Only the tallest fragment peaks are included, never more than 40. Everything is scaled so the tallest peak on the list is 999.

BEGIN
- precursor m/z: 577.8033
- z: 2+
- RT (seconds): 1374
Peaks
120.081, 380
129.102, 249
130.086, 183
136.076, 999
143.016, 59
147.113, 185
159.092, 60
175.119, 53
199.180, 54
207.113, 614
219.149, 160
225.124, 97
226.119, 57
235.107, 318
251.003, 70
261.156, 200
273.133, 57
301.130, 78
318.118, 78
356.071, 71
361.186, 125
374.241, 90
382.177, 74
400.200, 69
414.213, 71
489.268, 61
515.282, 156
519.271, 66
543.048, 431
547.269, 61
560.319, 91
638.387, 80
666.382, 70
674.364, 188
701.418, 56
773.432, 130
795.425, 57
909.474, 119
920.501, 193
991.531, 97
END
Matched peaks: [(147.113, "y1 +K"), (261.156, "y2 +N"), (374.241, "y3 +I"), (560.319, "y4 +W"), (674.364, "y5 +N"), (773.432, "y6 +V"), (920.501, "y7 +F"), (991.531, "y8 +A"), (235.107, "b2 +YA"), (382.177, "b3 +F"), (129.102, "y1-H2O"), (130.086, "y1-NH3"), (207.113, "a2"), (273.133, "int(NW-CO)"), (301.130, "int(NW)"), (361.186, "int(FVN)"), (400.200, "int(VNW)"), (414.213, "int(NWI)"), (547.269, "int(FVNW)"), (120.081, "Imm-F"), (136.076, "Imm-Y"), (159.092, "Imm-W")]
Plausible peptides: {"YAFVNWINK": "99%"}
Modified residues: none | Chemical formula: C57H79N13O13 | Error: +0.0 ppm | Intensity explained: 72% | Residues whose order the peaks leave open: none

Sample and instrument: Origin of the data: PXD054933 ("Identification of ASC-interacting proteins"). The analysed material came from Mus musculus. Sample conditions: material: bone marrow-derived macrophages; genotype: wild type; treatment: LPS plus ATP; dose: LPS 500 ng/mL, ATP 5 mM; extract: anti-ASC immunoprecipitation. Proteins were proteolysed with trypsin. Acquisition: HCD on Q Exactive HF.